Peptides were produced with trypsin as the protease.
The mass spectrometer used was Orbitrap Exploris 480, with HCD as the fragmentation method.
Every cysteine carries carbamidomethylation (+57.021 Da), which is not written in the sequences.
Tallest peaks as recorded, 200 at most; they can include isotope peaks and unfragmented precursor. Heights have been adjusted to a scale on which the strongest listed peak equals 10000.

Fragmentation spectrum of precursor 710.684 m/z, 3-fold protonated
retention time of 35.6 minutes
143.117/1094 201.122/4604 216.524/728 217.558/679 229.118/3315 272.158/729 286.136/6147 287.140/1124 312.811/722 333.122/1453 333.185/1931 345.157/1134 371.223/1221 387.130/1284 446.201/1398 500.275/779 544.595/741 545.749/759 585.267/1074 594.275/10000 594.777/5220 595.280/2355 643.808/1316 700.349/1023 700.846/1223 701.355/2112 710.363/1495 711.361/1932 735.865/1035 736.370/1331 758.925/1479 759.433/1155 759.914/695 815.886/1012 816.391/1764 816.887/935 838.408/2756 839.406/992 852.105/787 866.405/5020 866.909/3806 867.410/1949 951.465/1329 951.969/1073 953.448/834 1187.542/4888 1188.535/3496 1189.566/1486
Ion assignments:
594.275: y11²⁺
286.136: b3
594.777: y11²⁺ isotope
866.405: y16²⁺
1187.542: y11
201.122: a2
866.909: y16²⁺ isotope
1188.535: y11 isotope
229.118: b2
838.408: y8
595.280: y11²⁺ 2nd isotope
701.355: y7
867.410: y16²⁺ 2nd isotope
333.185: y3
816.391: y15²⁺ isotope
333.122: internal-TCA
446.201: internal-ITCA
736.370: y14²⁺ isotope
951.465: y18²⁺
643.808: y12²⁺
700.846: y13²⁺ isotope
345.157: internal-CAL
287.140: b3 isotope
585.267: y11-H2O²⁺
951.969: y18²⁺ isotope
735.865: y14²⁺
700.349: y13²⁺
815.886: y15²⁺
839.406: y8 isotope
816.887: y15²⁺ 2nd isotope
953.448: y9
500.275: b5
545.749: y10²⁺
272.158: internal-GIT
Peptide: DLGITCALVPHDHPGVDTGR (prob. 0.99)
Mods: only the fixed ones; Chemical formula: C90H144N28O30S; Calculated mass: 2129.0324 Da; Intensity explained: 84%; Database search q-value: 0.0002; Neutral mass: 2129.030 Da; Order not fixed by the main ion series: D1-L2, P14-D17, T18-R20